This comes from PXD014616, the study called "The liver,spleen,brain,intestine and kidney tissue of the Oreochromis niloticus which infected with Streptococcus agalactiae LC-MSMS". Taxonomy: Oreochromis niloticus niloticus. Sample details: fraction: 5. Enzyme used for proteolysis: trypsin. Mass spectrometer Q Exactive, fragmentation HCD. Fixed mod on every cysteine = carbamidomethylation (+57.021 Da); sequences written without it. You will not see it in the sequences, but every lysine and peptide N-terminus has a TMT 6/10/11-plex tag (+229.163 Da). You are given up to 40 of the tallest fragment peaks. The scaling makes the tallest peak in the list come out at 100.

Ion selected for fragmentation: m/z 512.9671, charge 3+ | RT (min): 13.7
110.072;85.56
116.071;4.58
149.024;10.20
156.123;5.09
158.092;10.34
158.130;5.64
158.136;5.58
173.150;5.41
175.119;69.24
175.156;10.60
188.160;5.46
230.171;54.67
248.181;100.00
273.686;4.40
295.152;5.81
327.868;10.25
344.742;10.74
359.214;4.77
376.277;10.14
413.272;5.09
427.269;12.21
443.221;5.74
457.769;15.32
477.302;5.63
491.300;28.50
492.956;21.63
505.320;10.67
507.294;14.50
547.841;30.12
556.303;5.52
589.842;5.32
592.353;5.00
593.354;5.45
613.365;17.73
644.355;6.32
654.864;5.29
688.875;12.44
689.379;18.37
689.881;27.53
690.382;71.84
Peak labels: Imm-H at 110.072, y1 at 175.119, tag ion at 230.171, b5(2+) at 547.841, b4(2+) at 491.300, b6(2+) at 613.365, parent-NH3(3+) at 507.294, b3(2+) at 427.269, y1-NH3 at 158.092, y2-NH3 at 295.152, y3 at 443.221, y4 at 556.303, y7(2+) at 589.842, b1 at 359.214
First choice: EKHQIMHR - 0.99
Modifications: only the fixed ones; Calculated monoisotopic mass: 1535.8760 Da; Precursor mass error: +2.2 ppm; Bond coverage: 6 of 7; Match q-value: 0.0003; Measured neutral mass: 1535.879 Da; Order not fixed by the main ion series: K2-H3